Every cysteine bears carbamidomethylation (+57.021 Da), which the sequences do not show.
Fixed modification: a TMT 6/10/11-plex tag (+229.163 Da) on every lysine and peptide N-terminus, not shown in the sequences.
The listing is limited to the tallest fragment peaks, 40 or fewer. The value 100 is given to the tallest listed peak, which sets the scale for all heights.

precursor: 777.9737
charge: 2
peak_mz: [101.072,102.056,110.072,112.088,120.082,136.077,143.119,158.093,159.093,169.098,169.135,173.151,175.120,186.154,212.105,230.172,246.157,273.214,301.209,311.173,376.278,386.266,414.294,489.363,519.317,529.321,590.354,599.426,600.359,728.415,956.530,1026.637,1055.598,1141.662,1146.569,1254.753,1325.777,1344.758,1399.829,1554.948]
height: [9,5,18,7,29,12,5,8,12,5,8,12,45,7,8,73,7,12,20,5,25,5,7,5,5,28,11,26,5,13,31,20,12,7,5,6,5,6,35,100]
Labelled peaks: 175.120 y1+ +R | 599.426 y5+ | 1026.637 y9+ | 1141.662 y10+ +D | 1254.753 y11+ +L | 301.209 b1+ +A | 414.294 b2+ +L | 529.321 b3+ +D | 600.359 b4+ +A | 728.415 b5+ +Q | 956.530 b7+ +LD | 1055.598 b8+ +V | 158.093 y1-NH3+ | 273.214 a1+ | 1554.948 p+ | 101.072 imm Q | 112.088 imm R-NH3 | 230.172 whole tag
Ranking:
- ALDAQLDVLLVR (99%)
Error: -1.0 ppm; Organism: Cupriavidus necator; Precursor neutral mass: 1553.933 Da; Order not fixed by the main ion series: L6-D7, L9-V11

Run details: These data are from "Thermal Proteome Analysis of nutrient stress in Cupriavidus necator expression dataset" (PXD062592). organism=Cupriavidus necator H16. Recorded for this sample: strain: H16; material: cells. Protease used: trypsin. Instrument of acquisition: Q Exactive. Peaks come from MaxQuant's processed lists, in which most multiply charged fragments are given as 1+.